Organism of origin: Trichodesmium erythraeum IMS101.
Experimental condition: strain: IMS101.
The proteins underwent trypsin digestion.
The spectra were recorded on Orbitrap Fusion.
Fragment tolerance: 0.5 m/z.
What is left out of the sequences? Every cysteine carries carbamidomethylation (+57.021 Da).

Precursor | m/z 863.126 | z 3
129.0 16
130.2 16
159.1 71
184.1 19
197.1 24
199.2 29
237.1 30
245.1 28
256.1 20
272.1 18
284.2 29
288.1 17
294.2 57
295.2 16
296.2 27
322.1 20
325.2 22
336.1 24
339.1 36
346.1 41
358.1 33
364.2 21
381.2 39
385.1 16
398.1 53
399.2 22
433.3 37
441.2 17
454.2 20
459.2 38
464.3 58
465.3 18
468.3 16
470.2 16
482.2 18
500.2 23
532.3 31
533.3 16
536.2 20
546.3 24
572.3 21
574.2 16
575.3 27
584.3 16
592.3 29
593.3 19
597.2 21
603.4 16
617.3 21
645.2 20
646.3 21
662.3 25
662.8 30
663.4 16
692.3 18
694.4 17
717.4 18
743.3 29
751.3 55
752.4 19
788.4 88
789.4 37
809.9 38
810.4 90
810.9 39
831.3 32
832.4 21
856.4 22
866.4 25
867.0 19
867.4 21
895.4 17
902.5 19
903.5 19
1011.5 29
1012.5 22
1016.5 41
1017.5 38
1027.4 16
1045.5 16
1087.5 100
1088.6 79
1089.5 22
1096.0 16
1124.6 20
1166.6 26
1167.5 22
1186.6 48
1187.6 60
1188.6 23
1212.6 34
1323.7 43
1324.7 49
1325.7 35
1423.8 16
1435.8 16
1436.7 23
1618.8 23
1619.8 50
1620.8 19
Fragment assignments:
- y(2) +FK, 294.2
- y(4) +GL, 464.3
- y(5) +Q, 592.3
- y(6)(2+) +V, 346.1
- y(7) +P, 788.4
- y(8) +N, 902.5
- y(9) +N, 1016.5
- y(10) +A, 1087.5
- y(11) +V, 1186.6
- y(12) +H, 1323.7
- y(12)(2+), 662.8
- y(15) +PVV, 1618.8
- y(15)(2+), 810.4
- y(16)(2+) +L, 866.4
- y(20)(2+), 1096.0
- b(3) +NPW, 398.1
- b(6) +TDE, 743.3
- b(7) +I, 856.4
- b(13)(2+), 751.3
- y(1)-H2O, 129.0
- y(5)-NH3, 575.3
- b(4)-NH3, 482.2
- b(5)-NH3, 597.2
- b(12)-H2O(2+), 692.3
- a(2), 184.1
- Imm-W, 159.1
- y(4) 13C, 465.3
- y(7) 13C, 789.4
- y(10) 13C, 1088.6
Best candidate: NPWTDEILPVVHVANNPVQGLFK
Confidence: confident, 99%
Modifications: none | Theoretical neutral mass: 2586.3595 Da | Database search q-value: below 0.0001 | Source protein: DUF1838 domain-containing protein (Tery_1992, Q113T1) | Protein positions: 89-111 | Protein's organism: Trichodesmium erythraeum